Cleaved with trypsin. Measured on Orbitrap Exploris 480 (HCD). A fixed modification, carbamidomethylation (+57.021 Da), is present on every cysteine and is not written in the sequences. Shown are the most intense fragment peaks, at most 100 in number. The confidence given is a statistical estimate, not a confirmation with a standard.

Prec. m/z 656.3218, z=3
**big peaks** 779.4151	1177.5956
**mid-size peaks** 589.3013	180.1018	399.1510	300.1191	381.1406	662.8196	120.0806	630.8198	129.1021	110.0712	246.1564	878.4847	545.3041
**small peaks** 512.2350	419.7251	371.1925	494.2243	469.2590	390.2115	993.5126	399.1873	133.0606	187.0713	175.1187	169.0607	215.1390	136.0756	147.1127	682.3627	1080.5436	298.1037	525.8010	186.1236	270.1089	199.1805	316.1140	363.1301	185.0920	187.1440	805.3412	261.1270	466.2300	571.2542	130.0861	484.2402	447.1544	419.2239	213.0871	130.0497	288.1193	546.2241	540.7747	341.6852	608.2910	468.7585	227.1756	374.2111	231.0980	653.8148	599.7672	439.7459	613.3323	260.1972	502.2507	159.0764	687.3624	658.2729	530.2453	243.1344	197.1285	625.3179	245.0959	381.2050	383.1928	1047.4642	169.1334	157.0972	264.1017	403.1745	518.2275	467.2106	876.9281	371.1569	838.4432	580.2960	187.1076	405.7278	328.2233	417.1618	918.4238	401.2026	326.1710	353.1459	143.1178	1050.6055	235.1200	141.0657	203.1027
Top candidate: EGETLIM[Oxidation]PSDVPHGLEAR
Assignment confidence: 99%
Competing matches: -
PTMs: oxidation on M7
Monoisotopic mass: 1965.9466 Da
Mass error: -1.5 ppm
Cleavages seen: 14 of 17
Order not shown by the fragments: E1-G2, G14-E16
Fragment matches: 110.0712 H immonium; 157.0972 PS-CO internal; 159.0764 a2; 169.0607 b2-H2O; 169.1334 VP-CO internal; 175.1187 y1; 185.0920 PS internal; 187.0713 b2; 187.1440 TL-CO internal; 197.1285 VP internal; 199.1805 LI-CO internal; 203.1027 ET-CO internal; 213.0871 ET-H2O internal; 215.1390 TL internal; 227.1756 LI internal; 231.0980 ET internal; 235.1200 PH internal; 243.1344 LE internal; 245.0959 M[Oxidation]P internal; 246.1564 y2; 261.1270 IM[Oxidation] internal; 288.1193 a3; 298.1037 b3-H2O; 300.1191 PSD internal; 316.1140 b3; 328.2233 TLI internal; 341.6852 y6++; 371.1925 GLEA internal; 374.2111 LIM[Oxidation] internal; 381.2050 y7-H2O++; 390.2115 y7++; 399.1510 b4-H2O; 399.1873 PSDV internal; 401.2026 GETL internal; 417.1618 b4; 439.7459 y8++; 447.1544 M[Oxidation]PSD internal; 502.2507 a5; 512.2350 b5-H2O; 530.2453 b5; 540.7747 y10++; 545.3041 y5; 580.2960 y11-H2O++; 589.3013 y11++; 625.3179 b6-H2O; 630.8198 y12-CH4SO++; 653.8148 y12-H2O++; 662.8196 y12++; 682.3627 y6; 779.4151 y7; 878.4847 y8; 993.5126 y9; 1080.5436 y10; 1177.5956 y11